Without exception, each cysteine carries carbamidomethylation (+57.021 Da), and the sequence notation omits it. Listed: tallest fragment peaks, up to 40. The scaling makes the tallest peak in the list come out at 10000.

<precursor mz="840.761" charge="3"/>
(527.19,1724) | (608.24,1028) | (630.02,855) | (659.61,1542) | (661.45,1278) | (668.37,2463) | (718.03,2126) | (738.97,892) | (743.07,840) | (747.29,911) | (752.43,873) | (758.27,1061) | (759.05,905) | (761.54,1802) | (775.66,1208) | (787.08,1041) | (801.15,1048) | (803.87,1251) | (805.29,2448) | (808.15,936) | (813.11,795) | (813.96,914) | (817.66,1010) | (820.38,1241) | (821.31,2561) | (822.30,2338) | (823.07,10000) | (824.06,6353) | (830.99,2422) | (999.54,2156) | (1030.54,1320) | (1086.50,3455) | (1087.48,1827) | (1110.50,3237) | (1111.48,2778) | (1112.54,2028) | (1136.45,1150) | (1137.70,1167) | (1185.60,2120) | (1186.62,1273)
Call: GEEAHQVGLVDSIVSPNDLVNTAR [75%]; or GEEAHQLGLVDSVVSPNDLVNTAR [15%]
Different peptides fit this precursor.
Assigned peaks, taking the likeliest candidate: 668.37 is b13²⁺ | 718.03 is b14²⁺ | 752.43 is b15-H2O²⁺ | 761.54 is b15²⁺ | 808.15 is b8 | 999.54 is y9 | 1030.54 is b20²⁺ | 1086.50 is y10 | 1185.60 is y11 | 1186.62 is y11 M+1

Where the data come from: Digestion enzyme: trypsin. Precursor fragmentation: CID. The fragment scans are low resolution (about ±0.5 m/z).